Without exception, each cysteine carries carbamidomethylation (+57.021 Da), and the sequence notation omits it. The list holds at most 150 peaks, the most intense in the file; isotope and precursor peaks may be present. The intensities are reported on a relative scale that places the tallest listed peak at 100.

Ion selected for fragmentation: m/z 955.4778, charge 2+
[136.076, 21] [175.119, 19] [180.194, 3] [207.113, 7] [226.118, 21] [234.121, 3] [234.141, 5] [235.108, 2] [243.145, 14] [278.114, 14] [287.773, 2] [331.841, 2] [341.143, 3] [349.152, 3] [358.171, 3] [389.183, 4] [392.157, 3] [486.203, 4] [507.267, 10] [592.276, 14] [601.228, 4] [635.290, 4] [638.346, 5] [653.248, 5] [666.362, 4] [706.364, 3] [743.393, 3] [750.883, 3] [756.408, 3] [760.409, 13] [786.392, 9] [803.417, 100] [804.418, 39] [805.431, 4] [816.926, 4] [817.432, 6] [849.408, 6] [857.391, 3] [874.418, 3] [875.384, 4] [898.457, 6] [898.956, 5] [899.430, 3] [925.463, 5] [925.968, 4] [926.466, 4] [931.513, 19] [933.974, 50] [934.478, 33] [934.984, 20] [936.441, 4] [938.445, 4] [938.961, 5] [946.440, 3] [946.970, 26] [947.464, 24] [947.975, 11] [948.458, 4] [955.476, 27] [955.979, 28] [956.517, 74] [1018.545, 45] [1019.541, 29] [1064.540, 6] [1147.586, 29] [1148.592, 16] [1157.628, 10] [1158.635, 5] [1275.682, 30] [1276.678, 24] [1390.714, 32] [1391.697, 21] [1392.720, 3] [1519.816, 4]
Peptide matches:
1. [Carbamyl]-AYNKDKESKPAQGQFR - 99%
PTMs: carbamylation on the N-terminus
Chemical formula: C82H128N26O27
Calculated mass: 1908.9442 Da
Precursor mass error: -1.7 ppm
Explained intensity: 60%
Bonds covered: 12 of 15
Source protein: Collagen alpha-1(XIV) chain (COL14A1, Q05707)
Position in protein: 101-116
Taxon: Homo sapiens
Observed mass: 1908.941 Da
Order not fixed by the main ion series: A11-Q12, G13-F15
Annotation:
136.076: imm(Y)
175.119: y1
243.145: internal NK
278.114: b2
358.171: internal NKD
392.157: b3
507.267: y4
638.346: y11²⁺
706.364: y6
786.392: y7-NH3
803.417: y7
804.418: y7 iso1
816.926: y14²⁺
817.432: y14²⁺ iso1
875.384: b7-NH3
898.457: y15²⁺
898.956: y15²⁺ iso1
931.513: y8
946.970: precursor-NH3²⁺
947.464: precursor-NH3²⁺ iso1
955.476: precursor²⁺
955.979: precursor²⁺ iso1
1018.545: y9
1019.541: y9 iso1
1147.586: y10
1148.592: y10 iso1
1275.682: y11
1276.678: y11 iso1
1390.714: y12

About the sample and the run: The sample originates from Homo sapiens. The sample: material: lung tissue; clinical group: lung squamous cell carcinoma tumor; method: label-free LC-MS/MS, Q Exactive, basic reversed-phase fractionation; fraction: bRPLC fraction 03. MS/MS fragmentation: HCD.